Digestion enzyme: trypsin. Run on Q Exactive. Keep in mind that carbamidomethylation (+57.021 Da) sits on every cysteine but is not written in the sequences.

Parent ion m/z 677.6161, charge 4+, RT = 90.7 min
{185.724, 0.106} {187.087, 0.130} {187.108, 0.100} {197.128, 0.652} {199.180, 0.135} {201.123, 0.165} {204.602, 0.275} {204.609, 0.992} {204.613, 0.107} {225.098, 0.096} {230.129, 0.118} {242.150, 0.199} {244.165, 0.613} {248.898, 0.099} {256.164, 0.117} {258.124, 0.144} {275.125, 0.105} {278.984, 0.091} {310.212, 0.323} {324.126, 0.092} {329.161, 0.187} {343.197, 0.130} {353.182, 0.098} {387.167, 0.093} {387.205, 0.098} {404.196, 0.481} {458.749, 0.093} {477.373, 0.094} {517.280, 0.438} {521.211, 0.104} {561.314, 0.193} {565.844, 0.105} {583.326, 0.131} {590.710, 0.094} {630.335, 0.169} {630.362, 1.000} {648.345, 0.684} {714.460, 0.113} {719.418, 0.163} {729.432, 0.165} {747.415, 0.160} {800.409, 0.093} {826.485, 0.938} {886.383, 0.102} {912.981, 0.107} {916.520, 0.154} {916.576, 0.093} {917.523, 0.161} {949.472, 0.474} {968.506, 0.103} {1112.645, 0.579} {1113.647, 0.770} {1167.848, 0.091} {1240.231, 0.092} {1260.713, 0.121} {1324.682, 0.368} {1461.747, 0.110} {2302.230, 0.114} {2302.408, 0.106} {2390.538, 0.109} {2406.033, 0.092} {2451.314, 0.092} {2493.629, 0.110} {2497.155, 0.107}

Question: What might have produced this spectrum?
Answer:
1. RTFVGSVSDYVLHHSPVPVIICPK (99%)

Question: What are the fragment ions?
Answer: internal-SV at 187.108; internal-PV at 197.128; internal-HS at 225.098; y2 at 244.165; internal-HH at 275.125; internal-PVI at 310.212; internal-VGSV at 343.197; y3-17 at 387.167; internal-IIC at 387.205; y3 at 404.196; y4 at 517.280; b5 at 561.314; internal-PVIIC at 583.326; b6-18 at 630.335; y5 at 630.362; b6 at 648.345; a7 at 719.418; y6 at 729.432; b7 at 747.415; y7 at 826.485; b9 at 949.472; b12 at 1324.682; b13 at 1461.747